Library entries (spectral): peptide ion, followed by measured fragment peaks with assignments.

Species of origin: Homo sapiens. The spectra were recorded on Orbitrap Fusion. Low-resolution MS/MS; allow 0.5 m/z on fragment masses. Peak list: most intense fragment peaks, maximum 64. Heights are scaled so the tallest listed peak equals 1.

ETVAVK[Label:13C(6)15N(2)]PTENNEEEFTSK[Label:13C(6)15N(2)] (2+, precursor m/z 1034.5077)
171.1 [0.06] 201.1 [0.05] 213.1 [0.13](b2-H2O) 231.1 [0.09](b2) 236.2 [0.10] 242.1 [0.14](y2) 272.1 [0.08] 294.1 [0.15]
312.1 [0.35](b3-H2O) 330.1 [0.29](b3) 343.2 [0.17](y3) 355.2 [0.07] 373.1 [0.09](a4) 383.1 [0.30](b4-H2O) 384.1 [0.06] 401.2 [0.59](b4)
402.2 [0.09](b4+i) 455.3 [0.06] 472.3 [0.10](a5 or y4-H2O) 482.2 [0.14](b5-H2O) 483.1 [0.05](b5-H2O+i) 490.3 [0.13](y4) 500.2 [0.10](b5) 619.2 [0.09](y5)
685.3 [0.06] 717.0 [0.12](y12^2) 748.3 [0.07](y6) 775.7 [0.06] 785.0 [0.32](y13^2) 797.1 [0.05] 821.3 [0.05] 877.4 [0.05](y7)
888.2 [0.07] 943.3 [0.07] 950.4 [0.05] 963.5 [0.05](b9) 983.3 [0.06] 1016.6 [0.07] 1025.7 [0.22](prec-H2O^2) 1026.5 [0.05]
1079.4 [0.05] 1090.4 [0.07] 1105.4 [0.07](y9) 1191.4 [0.06] 1192.4 [0.05] 1226.6 [0.05] 1234.5 [0.07](y10) 1261.4 [0.05]
1335.5 [0.06](y11) 1336.5 [0.06](y11+i) 1414.5 [0.11](y12-H2O) 1415.5 [0.11] 1416.6 [0.06] 1431.5 [0.05] 1432.5 [1.00](y12) 1433.5 [0.67](y12+i)
1434.6 [0.07] 1496.6 [0.11] 1550.6 [0.06] 1551.6 [0.05] 1568.6 [0.26](y13) 1569.6 [0.19](y13+i) 1578.6 [0.05](b14) 1668.6 [0.05]
Confidence in the match: near certain, 99%

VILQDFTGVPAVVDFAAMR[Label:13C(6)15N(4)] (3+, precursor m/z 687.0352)
169.1 [0.82] 171.1 [0.24] 185.1 [0.66](y1 or a2) 187.1 [0.13] 199.1 [0.17] 201.1 [0.19] 207.0 [0.16] 211.1 [0.22]
213.1 [0.32](b2) 219.0 [0.13] 235.1 [0.14] 242.1 [0.13] 243.1 [0.14] 247.0 [0.38] 268.2 [0.45] 298.1 [0.13](y2-H2O or a3)
302.2 [0.19] 316.1 [0.24](y2) 332.1 [0.17] 334.1 [0.24] 357.1 [0.20] 369.2 [0.14](y3-H2O) 382.2 [0.12] 387.2 [0.15](y3)
400.4 [0.14] 433.3 [0.20] 458.1 [0.26](y4) 461.2 [0.16] 482.3 [0.15] 498.3 [0.14] 504.0 [0.13] 514.3 [0.14]
543.8 [0.34](y10^2) 562.3 [0.19](b11-H2O^2) 569.4 [0.14](b5) 587.2 [0.16](y5-H2O) 605.2 [0.78](y5) 606.3 [0.28](y5+i) 633.3 [0.34] 694.5 [0.18]
720.2 [1.00](y6) 721.4 [0.28](y6+i) 746.4 [0.23](y14^2) 747.4 [0.18] 819.4 [0.97](y7) 820.4 [0.44](y7+i) 821.3 [0.14] 829.4 [0.12]
856.4 [0.19](b8-H2O) 874.4 [0.21](b8) 893.4 [0.50] 894.3 [0.21] 918.4 [0.49](y8) 919.4 [0.28](y8+i) 973.4 [0.17](b9) 989.4 [0.46](y9)
990.5 [0.24](y9+i) 1079.5 [0.14] 1086.5 [0.85](y10) 1087.6 [0.51](y10+i) 1088.6 [0.26] 1127.6 [0.16] 1242.5 [0.23](y12) 1243.5 [0.16](y12+i)
Confidence in the match: near certain, 99%

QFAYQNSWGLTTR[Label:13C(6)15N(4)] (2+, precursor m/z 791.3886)
136.1 [1.00](imm(Y)) 137.1 [0.63] 155.1 [0.12] 159.1 [0.37](imm(W)) 185.1 [0.23](y1) 186.1 [0.10] 199.2 [0.11] 203.1 [0.11]
207.1 [0.10] 230.1 [0.30] 231.1 [0.38] 235.1 [0.17] 242.1 [0.20] 248.1 [0.34](a2) 249.1 [0.23] 258.1 [0.22](b2-H2O)
259.1 [0.13] 268.1 [0.11] 276.1 [0.21](b2) 277.1 [0.12] 284.2 [0.14] 286.1 [0.11](y2) 292.1 [0.16] 302.1 [0.09]
329.1 [0.20](b3-H2O) 330.1 [0.23](b3-NH3) 341.2 [0.11] 347.1 [0.25](b3) 348.1 [0.09] 387.2 [0.21](y3) 465.2 [0.09] 470.3 [0.25]
471.3 [0.12] 493.1 [0.10](b4-NH3) 557.3 [0.39](y5) 659.5 [0.10] 718.4 [0.09] 725.3 [0.09](y6-H2O) 743.4 [0.24](y6) 744.4 [0.11](y6+i)
782.6 [0.51](prec-H2O^2) 783.4 [0.14] 830.4 [0.35](y7) 831.4 [0.14](y7+i) 860.6 [0.12] 903.2 [0.12] 917.3 [0.18] 927.4 [0.11](y8-NH3)
944.5 [0.58](y8) 945.4 [0.29](y8+i) 955.4 [0.15] 998.4 [0.11] 1055.4 [0.30](y9-NH3) 1056.5 [0.13](y9-NH3+i) 1072.5 [0.49](y9) 1073.5 [0.26](y9+i)
1235.5 [0.41](y10) 1236.5 [0.29](y10+i) 1237.5 [0.09] 1299.6 [0.18] 1300.6 [0.10] 1306.5 [0.45](y11) 1307.5 [0.37](y11+i) 1308.5 [0.14]
Confidence in the match: near certain, 99%

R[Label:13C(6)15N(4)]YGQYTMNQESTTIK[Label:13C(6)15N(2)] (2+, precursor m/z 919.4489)
155.1 [0.56](y1) 175.0 [0.16] 185.1 [0.37] 243.1 [0.14] 268.2 [0.46](y2) 349.0 [0.17] 369.2 [0.30](y3) 397.2 [0.32]
404.2 [0.21] 470.3 [0.16](y4) 484.3 [0.15] 494.2 [0.16] 495.2 [0.19] 512.6 [0.18] 515.2 [0.19](b4) 557.3 [0.32](y5)
576.7 [0.31](b9^2) 614.2 [0.26] 632.5 [0.19] 641.4 [0.33](b10^2) 676.4 [0.16] 678.2 [0.23](b5) 684.4 [0.15] 686.3 [0.14](y6)
701.4 [0.15] 702.3 [0.14] 735.4 [0.14](b12^2) 745.4 [0.17] 759.5 [0.15] 768.0 [0.24] 768.7 [0.21] 777.0 [0.31]
779.3 [0.38](b6) 854.5 [0.14] 855.5 [0.24] 856.4 [0.23] 879.0 [0.19] 888.5 [0.22] 892.5 [0.18] 897.6 [0.16]
901.5 [0.56] 902.5 [0.48] 903.5 [0.16] 907.5 [0.35] 908.2 [0.17] 910.6 [1.00](prec-H2O^2) 911.5 [0.66] 982.4 [0.14]
1024.4 [0.34](b8) 1025.3 [0.25](b8+i) 1048.6 [0.17] 1077.6 [0.18] 1124.4 [0.16](a9) 1152.4 [0.28](b9) 1153.4 [0.23](b9+i) 1253.5 [0.14](a10)
1281.5 [0.38](b10) 1282.5 [0.45] 1283.5 [0.17] 1326.5 [0.14] 1368.6 [0.15](b11) 1369.5 [0.16](b11+i) 1552.5 [0.22](b13-H2O) 1553.6 [0.18]
Confidence in the match: near certain, 99%

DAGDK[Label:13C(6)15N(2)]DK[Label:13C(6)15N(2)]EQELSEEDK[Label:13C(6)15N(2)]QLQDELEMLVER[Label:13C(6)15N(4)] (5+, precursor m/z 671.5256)
159.1 [0.25](a2) 169.1 [0.18](b2-H2O) 185.1 [0.50](y1) 187.1 [0.36](b2) 201.1 [0.13] 202.1 [0.13] 217.1 [0.17] 243.1 [0.19]
244.1 [0.14] 245.1 [0.26] 314.2 [0.33](y2) 413.3 [0.85](y3) 414.3 [0.15](y3+i) 455.6 [0.17] 521.6 [1.00] 522.5 [0.21]
526.3 [0.75](y4) 527.3 [0.26](y4+i) 530.1 [0.30] 530.8 [0.19] 586.9 [0.14] 608.4 [0.13] 609.5 [0.22] 610.4 [0.15]
623.4 [0.15](b11^2) 651.6 [0.14] 657.3 [0.98](y5) 658.3 [0.50](y5+i) 659.3 [0.14] 666.8 [0.15](b12^2) 695.2 [0.17] 700.7 [0.14]
731.7 [0.18] 738.9 [0.15] 768.4 [0.23](y6-H2O) 769.4 [0.17] 770.4 [0.14] 776.2 [0.49](b20^3) 777.2 [0.13] 786.4 [0.59](y6)
787.4 [0.28](y6+i) 809.7 [0.16] 819.0 [0.20] 820.0 [0.16] 853.5 [0.23](b15^2) 857.3 [0.15] 862.5 [0.23] 873.5 [0.17](y14-H2O^2)
899.4 [0.14](y7) 921.6 [0.14](b16^2) 944.4 [0.16] 976.5 [0.14](b17-H2O^2) 985.6 [0.18](b17^2) 1023.8 [0.14] 1029.6 [0.29] 1040.5 [0.19]
1041.5 [0.52] 1042.5 [0.69] 1043.6 [0.22] 1059.6 [0.43] 1060.5 [0.16] 1106.1 [0.15](b19^2) 1164.3 [0.13] 1228.7 [0.20]
Confidence in the match: near certain, 99%

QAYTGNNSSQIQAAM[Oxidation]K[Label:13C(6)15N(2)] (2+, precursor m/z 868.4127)
155.0 [0.24](y1) 157.1 [0.19] 172.0 [0.17](a2) 185.0 [0.40] 200.1 [0.21](b2) 245.1 [0.12] 253.1 [0.13] 302.1 [0.23](y2)
363.1 [0.21](b3) 370.3 [0.13] 373.1 [0.22](y3) 380.1 [0.14] 400.2 [0.13] 444.1 [0.27](y4) 447.2 [0.13](b4-NH3) 507.5 [0.15]
508.5 [0.22] 517.8 [1.00] 518.6 [0.21] 522.7 [0.11] 570.8 [0.12] 618.1 [0.11](b6-NH3) 732.4 [0.22](b7-NH3) 743.5 [0.13]
771.5 [0.13] 776.2 [0.15] 782.4 [0.13] 785.1 [0.11] 787.3 [0.29] 794.5 [0.12] 803.6 [0.16] 804.4 [0.21](y15^2)
813.3 [0.12](y7) 814.3 [0.12] 818.5 [0.17] 819.3 [0.17](b8-NH3) 827.5 [0.31] 828.8 [0.11] 836.1 [0.25] 836.7 [0.16]
846.2 [0.11] 850.4 [0.23] 858.8 [0.12] 860.0 [0.29] 900.4 [0.21](y8) 905.3 [0.18](b9-H2O) 906.3 [0.17] 919.4 [0.13]
923.4 [0.11](b9) 978.6 [0.12] 1033.5 [0.14] 1034.3 [0.61](b10-NH3) 1035.4 [0.38](b10-NH3+i) 1037.3 [0.13] 1044.3 [0.64] 1045.3 [0.12]
1101.4 [0.16](y10) 1272.5 [0.12](y12) 1273.5 [0.17] 1286.5 [0.12] 1309.5 [0.14] 1561.6 [0.21] 1569.6 [0.22] 1570.6 [0.13]
Confidence in the match: near certain, 99%